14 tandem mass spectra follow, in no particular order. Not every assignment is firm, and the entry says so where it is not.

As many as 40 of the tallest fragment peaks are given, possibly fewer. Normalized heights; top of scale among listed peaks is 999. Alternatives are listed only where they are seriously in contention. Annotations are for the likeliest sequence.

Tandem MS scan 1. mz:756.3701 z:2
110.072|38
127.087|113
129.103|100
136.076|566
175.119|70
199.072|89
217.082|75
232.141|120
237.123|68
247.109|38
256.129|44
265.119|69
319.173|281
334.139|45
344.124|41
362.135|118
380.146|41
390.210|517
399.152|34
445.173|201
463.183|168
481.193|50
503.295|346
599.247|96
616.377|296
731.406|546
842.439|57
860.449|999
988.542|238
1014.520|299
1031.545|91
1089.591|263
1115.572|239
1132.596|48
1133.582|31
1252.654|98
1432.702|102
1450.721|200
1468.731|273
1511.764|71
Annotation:
y1: 175.12
y2: 232.14
y3: 319.17
y4: 390.21
y5: 503.30
y6: 616.38
y7: 731.41
y8: 860.45
y9: 1031.55
y10: 1132.60
b2: 217.08
b3: 380.15
b4: 481.19
y8-H2O: 842.44
y9-NH3: 1014.52
y10-NH3: 1115.57
b2-H2O: 199.07
b3-H2O: 362.14
b4-H2O: 463.18
YT-CO internal: 237.12
YT-H2O internal: 247.11
YT internal: 265.12
immonium Y: 136.08
Top hit: ESYTK(+43.01)EDLLASGR
Certainty: 90%
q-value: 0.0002
Precursor neutral mass: 1510.726 Da
Stretches of unproven order: E1-S2

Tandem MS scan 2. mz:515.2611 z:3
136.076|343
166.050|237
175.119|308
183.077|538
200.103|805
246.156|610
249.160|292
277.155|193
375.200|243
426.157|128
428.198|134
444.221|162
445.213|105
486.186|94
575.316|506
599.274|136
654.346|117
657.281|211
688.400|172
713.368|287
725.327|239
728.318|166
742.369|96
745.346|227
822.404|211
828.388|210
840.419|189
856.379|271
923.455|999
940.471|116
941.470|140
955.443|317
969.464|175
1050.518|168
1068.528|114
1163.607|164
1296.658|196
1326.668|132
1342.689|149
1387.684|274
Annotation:
y1: 175.12
y2: 246.16
y3: 375.20
y5: 575.32
y6: 688.40
y8: 955.44
y9: 1068.53
b2: 200.10
b6: 728.32
b7: 856.38
b8: 969.46
y4-H2O: 444.22
y9-H2O: 1050.52
y10-H2O: 1163.61
y11-H2O: 1326.67
b2-NH3: 183.08
a7: 828.39
a8: 941.47
YL-CO internal: 249.16
YL internal: 277.16
immonium Y: 136.08
Top hit: AQYLIDQLLSEAR plus an aluminium ion in place of three protons (+23.958 Da), site not determined
Certainty: 90%
Precursor neutral mass: 1542.761 Da

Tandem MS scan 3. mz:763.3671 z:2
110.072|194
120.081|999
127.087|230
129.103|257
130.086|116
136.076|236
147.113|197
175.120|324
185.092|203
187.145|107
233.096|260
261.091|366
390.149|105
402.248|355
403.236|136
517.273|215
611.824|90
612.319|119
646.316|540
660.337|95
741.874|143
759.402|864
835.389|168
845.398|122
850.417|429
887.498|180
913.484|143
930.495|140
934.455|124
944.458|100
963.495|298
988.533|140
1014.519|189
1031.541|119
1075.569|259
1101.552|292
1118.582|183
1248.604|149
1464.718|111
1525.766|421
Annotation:
y1: 175.12
y4: 402.25
y5: 517.27
y6: 646.32
y7: 759.40
y8: 930.50
y9: 1031.54
y10: 1118.58
b2: 261.09
y8-NH3: 913.48
y9-NH3: 1014.52
y10-NH3: 1101.55
b3-H2O: 390.15
a2: 233.10
immonium F: 120.08
Top hit: EMFSTK(+43.01)LEDAGVR
Certainty: 90%
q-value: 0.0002
Precursor neutral mass: 1524.720 Da
Stretches of unproven order: E1-M2, A10-V12

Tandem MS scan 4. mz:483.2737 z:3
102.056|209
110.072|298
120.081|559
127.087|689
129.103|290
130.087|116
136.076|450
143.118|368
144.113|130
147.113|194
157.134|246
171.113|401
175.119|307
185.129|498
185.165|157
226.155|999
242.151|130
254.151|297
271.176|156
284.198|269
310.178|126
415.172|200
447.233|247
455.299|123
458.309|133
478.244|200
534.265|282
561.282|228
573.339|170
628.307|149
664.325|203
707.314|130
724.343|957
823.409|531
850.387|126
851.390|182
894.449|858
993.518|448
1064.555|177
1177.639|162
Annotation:
y1: 147.11
y2: 310.18
y3: 447.23
y4: 561.28
y5: 724.34
y6: 823.41
y7: 894.45
y8: 993.52
y9: 1064.56
y10: 1177.64
b2: 271.18
b4: 455.30
y1-H2O: 129.10
y1-NH3: 130.09
y5-NH3: 707.31
b2-NH3: 254.15
b2-H2O^2: 127.09
a1: 144.11
AV-CO internal: 143.12
LA-CO internal: 157.13
AV internal: 171.11
LA internal: 185.13
AVA internal: 242.15
VLA internal: 284.20
YNH internal: 415.17
immonium H: 110.07
immonium Y: 136.08
Top hit: K(+43.01)VLAVAVYNHYK
Certainty: 80%
Next best: (+43.01)-KVLAVAVYNHYK, 10%
Precursor neutral mass: 1446.799 Da

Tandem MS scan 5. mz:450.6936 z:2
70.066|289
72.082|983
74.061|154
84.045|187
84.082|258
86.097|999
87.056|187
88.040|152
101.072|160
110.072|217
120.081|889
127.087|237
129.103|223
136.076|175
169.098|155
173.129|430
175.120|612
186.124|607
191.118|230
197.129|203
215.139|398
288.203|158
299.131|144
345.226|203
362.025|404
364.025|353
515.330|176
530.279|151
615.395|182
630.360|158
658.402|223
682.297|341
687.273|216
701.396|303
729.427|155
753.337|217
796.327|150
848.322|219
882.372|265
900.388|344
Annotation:
y1: 175.12
y2: 288.20
y5: 687.27
y4-H2O: 530.28
a1: 87.06
a2: 186.12
precursor: 900.39
immonium V: 72.08
immonium E-H2O: 84.05
immonium L/I: 86.10
Top hit: NVDEMLR with an aluminium ion in place of three protons (+23.958 Da); the site is not settled
Certainty: 35%
Next best: something unlisted, 65%
Precursor neutral mass: 899.373 Da

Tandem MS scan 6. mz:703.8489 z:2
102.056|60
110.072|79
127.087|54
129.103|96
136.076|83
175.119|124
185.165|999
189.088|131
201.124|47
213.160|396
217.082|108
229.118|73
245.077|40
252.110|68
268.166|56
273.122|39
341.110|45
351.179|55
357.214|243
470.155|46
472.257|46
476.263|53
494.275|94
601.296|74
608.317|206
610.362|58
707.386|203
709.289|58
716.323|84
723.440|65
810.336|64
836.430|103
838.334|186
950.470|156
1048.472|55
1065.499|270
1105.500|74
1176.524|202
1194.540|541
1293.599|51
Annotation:
y4: 357.21
y5: 494.28
y6: 608.32
y7: 707.39
y8: 836.43
y9: 950.47
y10: 1065.50
y11: 1194.54
y12: 1293.60
b2: 213.16
y10-NH3: 1048.47
y11-H2O: 1176.52
a2: 185.17
VE-CO internal: 201.12
ED-CO internal: 217.08
VE internal: 229.12
ED internal: 245.08
NH internal: 252.11
PGL internal: 268.17
VNH internal: 351.18
immonium E: 102.06
immonium H: 110.07
Top hit: LVEDNEVNHPGLA
Certainty: 99%
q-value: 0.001
Precursor neutral mass: 1405.683 Da
Stretches of unproven order: P10-A13

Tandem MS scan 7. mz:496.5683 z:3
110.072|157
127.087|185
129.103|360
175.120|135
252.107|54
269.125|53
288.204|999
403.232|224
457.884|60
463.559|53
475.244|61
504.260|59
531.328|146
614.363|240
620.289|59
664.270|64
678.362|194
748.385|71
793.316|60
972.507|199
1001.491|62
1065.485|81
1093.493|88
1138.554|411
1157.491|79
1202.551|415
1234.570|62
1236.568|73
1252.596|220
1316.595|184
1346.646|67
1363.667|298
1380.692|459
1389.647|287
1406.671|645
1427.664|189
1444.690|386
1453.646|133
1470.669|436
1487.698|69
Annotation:
y1: 175.12
y2: 288.20
y3: 403.23
y4: 531.33
y5: 678.36
y8: 1065.49
y9: 1202.55
y10: 1316.60
y5-CH4SO: 614.36
y8-CH4SO: 1001.49
y9-CH4SO: 1138.55
y10-CH4SO: 1252.60
b2-NH3: 269.13
b5-NH3: 664.27
b6-NH3: 793.32
precursor: 1487.70
immonium H: 110.07
Top hit: K(+43.01)NHEEEM(+15.99)KDLR
Certainty: 45%
Next best: (+43.01)-KNHEEEM(+15.99)KDLR, 30%; something unlisted, 25%
Precursor neutral mass: 1486.683 Da

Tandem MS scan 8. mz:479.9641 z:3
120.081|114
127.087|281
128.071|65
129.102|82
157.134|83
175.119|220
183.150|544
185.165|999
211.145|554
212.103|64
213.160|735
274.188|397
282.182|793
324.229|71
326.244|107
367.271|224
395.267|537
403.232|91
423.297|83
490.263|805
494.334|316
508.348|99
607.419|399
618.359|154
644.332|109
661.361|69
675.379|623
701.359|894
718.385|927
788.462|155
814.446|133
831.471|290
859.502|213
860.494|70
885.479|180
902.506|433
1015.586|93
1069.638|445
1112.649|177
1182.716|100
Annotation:
y1: 175.12
y2: 274.19
y3: 403.23
y4: 490.26
y5: 661.36
y6: 718.39
y7: 831.47
y8: 902.51
y9: 1015.59
y10: 1112.65
b2: 213.16
b3: 326.24
b4: 423.30
b6: 607.42
y5-NH3: 644.33
y6-NH3: 701.36
y7-NH3: 814.45
y8-NH3: 885.48
a2: 185.17
LP-CO internal: 183.15
LP internal: 211.15
PLA internal: 282.18
LPL internal: 324.23
LPLA internal: 395.27
Top hit: LVLPLAIGK(+43.01)SEVR
Certainty: 90%
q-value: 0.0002
Precursor neutral mass: 1436.870 Da
Stretches of unproven order: L1-V2

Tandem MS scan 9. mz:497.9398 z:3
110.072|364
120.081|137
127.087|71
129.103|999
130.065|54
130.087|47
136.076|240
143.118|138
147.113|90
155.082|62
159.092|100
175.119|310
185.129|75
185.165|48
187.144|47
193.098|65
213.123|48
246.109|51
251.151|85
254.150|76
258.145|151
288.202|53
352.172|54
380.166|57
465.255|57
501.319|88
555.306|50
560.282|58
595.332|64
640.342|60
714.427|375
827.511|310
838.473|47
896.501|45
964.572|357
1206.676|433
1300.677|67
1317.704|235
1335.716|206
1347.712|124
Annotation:
y1: 175.12
y2: 288.20
y4: 501.32
y6: 714.43
y7: 827.51
y8: 964.57
y11: 1206.68
y12: 1335.72
b12: 1317.70
y11-NH3^2: 595.33
b12-NH3: 1300.68
a1: 129.10
a2: 258.15
HL internal: 251.15
GGQH internal: 380.17
immonium H: 110.07
Top hit: (+57.02)-VEGGQHLNVNVLR
Certainty: 60%
Next best: VE(+57.02)GGQHLNVNVLR, 25%; something unlisted, 15%
Precursor neutral mass: 1490.798 Da

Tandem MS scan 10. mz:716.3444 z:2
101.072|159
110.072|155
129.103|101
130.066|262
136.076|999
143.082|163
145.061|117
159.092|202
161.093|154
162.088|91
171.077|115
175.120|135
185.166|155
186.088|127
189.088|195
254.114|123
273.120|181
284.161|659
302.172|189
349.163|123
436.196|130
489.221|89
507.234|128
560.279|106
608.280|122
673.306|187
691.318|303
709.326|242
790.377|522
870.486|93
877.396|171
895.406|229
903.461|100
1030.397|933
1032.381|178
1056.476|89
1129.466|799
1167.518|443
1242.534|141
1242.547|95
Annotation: none
Top hit: no confident match
Precursor neutral mass: 1430.674 Da

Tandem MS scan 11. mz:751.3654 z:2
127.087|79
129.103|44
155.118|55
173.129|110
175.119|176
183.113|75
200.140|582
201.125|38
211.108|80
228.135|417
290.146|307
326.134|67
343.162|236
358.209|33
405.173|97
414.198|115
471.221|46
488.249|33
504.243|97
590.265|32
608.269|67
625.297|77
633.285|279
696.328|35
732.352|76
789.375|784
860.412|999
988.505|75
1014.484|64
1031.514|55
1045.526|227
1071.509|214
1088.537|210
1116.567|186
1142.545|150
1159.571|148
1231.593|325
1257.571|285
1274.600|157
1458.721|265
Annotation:
y1: 175.12
y2: 290.15
y3: 405.17
y4: 504.24
y5: 633.29
y6: 732.35
y7: 789.38
y8: 860.41
y9: 1031.51
y10: 1088.54
y11: 1159.57
y12: 1274.60
b2: 228.14
b3: 343.16
b4: 414.20
b5: 471.22
y9-NH3: 1014.48
y10-NH3: 1071.51
y11-NH3: 1142.55
y12-NH3: 1257.57
b2-NH3: 211.11
b3-NH3: 326.13
b6-NH3: 625.30
b7-NH3: 696.33
a2: 200.14
Top hit: NLDAGK(+43.01)AGVEVDDR
Certainty: 90%
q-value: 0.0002
Precursor neutral mass: 1500.716 Da
Stretches of unproven order: N1-L2

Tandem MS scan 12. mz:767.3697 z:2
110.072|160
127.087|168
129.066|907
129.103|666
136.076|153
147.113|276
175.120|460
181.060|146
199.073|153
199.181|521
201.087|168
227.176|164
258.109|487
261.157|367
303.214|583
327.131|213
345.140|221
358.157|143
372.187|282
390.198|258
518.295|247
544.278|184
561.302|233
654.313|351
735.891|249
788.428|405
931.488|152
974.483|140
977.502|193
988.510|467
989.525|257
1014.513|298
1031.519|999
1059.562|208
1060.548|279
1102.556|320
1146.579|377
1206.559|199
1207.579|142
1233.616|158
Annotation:
y1: 147.11
y2: 261.16
y3: 390.20
y4: 561.30
y6: 788.43
y8: 1031.52
y9: 1102.56
b2: 129.07
b3: 258.11
b4: 345.14
y1-H2O: 129.10
y3-H2O: 372.19
y4-NH3: 544.28
y8-NH3: 1014.51
b4-H2O: 327.13
AE internal: 201.09
Top hit: GAESSAGWNIK(+43.01)ENK
Certainty: 90%
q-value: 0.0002
Precursor neutral mass: 1532.725 Da
Stretches of unproven order: G1-A2, G7-W8, N9-I10

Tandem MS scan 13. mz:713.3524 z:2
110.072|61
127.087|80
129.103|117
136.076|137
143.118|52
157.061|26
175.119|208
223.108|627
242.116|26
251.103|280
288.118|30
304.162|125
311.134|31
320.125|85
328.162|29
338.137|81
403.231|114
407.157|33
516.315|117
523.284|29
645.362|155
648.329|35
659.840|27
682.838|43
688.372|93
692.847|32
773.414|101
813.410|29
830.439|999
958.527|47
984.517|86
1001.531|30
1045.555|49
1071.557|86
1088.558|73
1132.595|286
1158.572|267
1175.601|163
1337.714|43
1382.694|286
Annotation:
y1: 175.12
y2: 304.16
y3: 403.23
y4: 516.32
y5: 645.36
y6: 773.41
y7: 830.44
y8: 1001.53
y10: 1175.60
b2: 251.10
b3: 338.14
y7-NH3: 813.41
y8-NH3: 984.52
y10-NH3: 1158.57
b3-H2O: 320.13
b4-H2O: 407.16
a2: 223.11
immonium Y: 136.08
Top hit: SYSSK(+43.01)GQELVER
Certainty: 90%
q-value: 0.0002
Precursor neutral mass: 1424.690 Da
Stretches of unproven order: S1-Y2

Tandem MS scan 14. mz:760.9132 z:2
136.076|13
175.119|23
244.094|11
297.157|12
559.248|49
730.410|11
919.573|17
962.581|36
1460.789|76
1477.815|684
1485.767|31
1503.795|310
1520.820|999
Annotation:
y1: 175.12
y8: 962.58
b5: 559.25
precursor: 1520.82
Top hit: REGTDLFLK(+43.01)SGVR
Certainty: 40%
Next best: something unlisted, 60%
Precursor neutral mass: 1519.812 Da

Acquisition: Taxon: Enterobacter cloacae. Peptides were generated by digestion with trypsin. The data come from Q Exactive Plus. These are deconvoluted peaks, so an ion of higher charge, the precursor included, can appear at its 1+ m/z.